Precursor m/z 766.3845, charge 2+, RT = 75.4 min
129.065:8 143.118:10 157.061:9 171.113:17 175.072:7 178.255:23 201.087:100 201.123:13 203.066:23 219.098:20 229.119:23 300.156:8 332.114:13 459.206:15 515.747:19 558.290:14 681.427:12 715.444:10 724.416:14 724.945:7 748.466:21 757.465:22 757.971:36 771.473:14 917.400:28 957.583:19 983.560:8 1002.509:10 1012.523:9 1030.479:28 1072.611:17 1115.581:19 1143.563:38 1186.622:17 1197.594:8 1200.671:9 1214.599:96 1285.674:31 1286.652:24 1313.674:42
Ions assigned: 143.118 internal-AV-CO; 171.113 internal-AV; 175.072 a2+; 201.087 y2-H2O+; 201.123 internal-VE-CO; 203.066 b2+; 219.098 y2+; 229.119 internal-VE; 300.156 y3-H2O+; 332.114 b3+; 459.206 b8++; 515.747 b9++; 771.473 y7+; 917.400 b8+; 957.583 y9+; 1030.479 b9+; 1072.611 y10+; 1115.581 a10+; 1143.563 b10+; 1197.594 b11-NH3+; 1200.671 y11+; 1214.599 b11+; 1285.674 a12+; 1313.674 b12+
Interpretation: SDEQDSVRLLAVEA
Probability correct: 0.99
Modifications: none | Calculated mass: 1530.7526 Da | Explained intensity: 72% | Backbone bonds with an ion: 10 of 13 | Observed mass: 1530.754 Da | Stretches of unproven order: S1-D2, S6-V7, E13-A14

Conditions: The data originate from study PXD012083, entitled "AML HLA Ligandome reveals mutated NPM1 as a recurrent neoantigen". Origin (species): Homo sapiens. Experimental condition: clinical group: acute myeloid leukemia; extract: HLA-bound peptides (immunoprecipitation). Sample preparation did not include digestion with a protease. The fragmentation method was HCD.